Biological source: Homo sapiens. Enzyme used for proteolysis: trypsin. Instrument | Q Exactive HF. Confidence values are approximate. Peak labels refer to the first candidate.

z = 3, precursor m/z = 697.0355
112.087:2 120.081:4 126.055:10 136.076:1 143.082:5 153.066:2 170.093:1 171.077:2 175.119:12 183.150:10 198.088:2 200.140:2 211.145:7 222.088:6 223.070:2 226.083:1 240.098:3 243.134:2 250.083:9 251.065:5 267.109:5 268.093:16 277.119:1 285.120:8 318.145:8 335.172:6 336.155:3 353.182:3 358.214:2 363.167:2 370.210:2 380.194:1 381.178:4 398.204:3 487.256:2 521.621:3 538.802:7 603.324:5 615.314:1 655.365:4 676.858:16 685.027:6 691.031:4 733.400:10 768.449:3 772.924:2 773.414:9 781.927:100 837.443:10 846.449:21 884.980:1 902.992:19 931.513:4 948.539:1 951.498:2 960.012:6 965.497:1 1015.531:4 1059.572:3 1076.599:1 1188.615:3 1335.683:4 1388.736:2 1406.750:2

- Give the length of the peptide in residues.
  16 residues.

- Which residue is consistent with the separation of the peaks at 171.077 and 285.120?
  Observed difference: 114.043. Matching residue: asparagine (N). Residue mass: 114.043.

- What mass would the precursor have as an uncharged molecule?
  Using (m/z − 1.00728) × 3, the mass is 2088.085 Da.

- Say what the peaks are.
  175.119  y1 +R
948.539  y7
1076.599  y8 +Q
538.802  y8++
603.324  y9++ +E
676.858  y10++ +F
733.400  y11++ +L
781.927  y12++ +P
846.449  y13++ +E
902.992  y14++ +L
960.012  y15++ +N
171.077  b1 +(ac)-Q
285.120  b2 +N
398.204  b3 +L
655.365  y5-NH3
768.449  y6-NH3
931.513  y7-NH3
1059.572  y8-NH3
1188.615  y9-NH3
1335.683  y10-NH3
772.924  y12-H2O++
773.414  y12-NH3++
837.443  y13-H2O++
951.498  y15-NH3++
267.109  b2-H2O
268.093  b2-NH3
380.194  b3-H2O
381.178  b3-NH3
143.082  a1
370.210  a3
691.031  p-H2O+++
183.150  PL-CO internal
211.145  PL internal
243.134  LE internal
277.119  FE internal
358.214  PLF internal
487.256  EPLF internal
615.314  PLFEQ internal
112.087  immonium R-NH3
120.081  immonium F
136.076  immonium Y

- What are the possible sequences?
  (ac)-QNLEPLFEQYINNLRR
Estimated probability: 0.85
Could also be: nothing close

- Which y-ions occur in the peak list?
  y1, y7, y8, y9, y10, y11, y12, y13, y14 and y15.

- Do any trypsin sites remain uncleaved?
  The peptide has 1, after R15.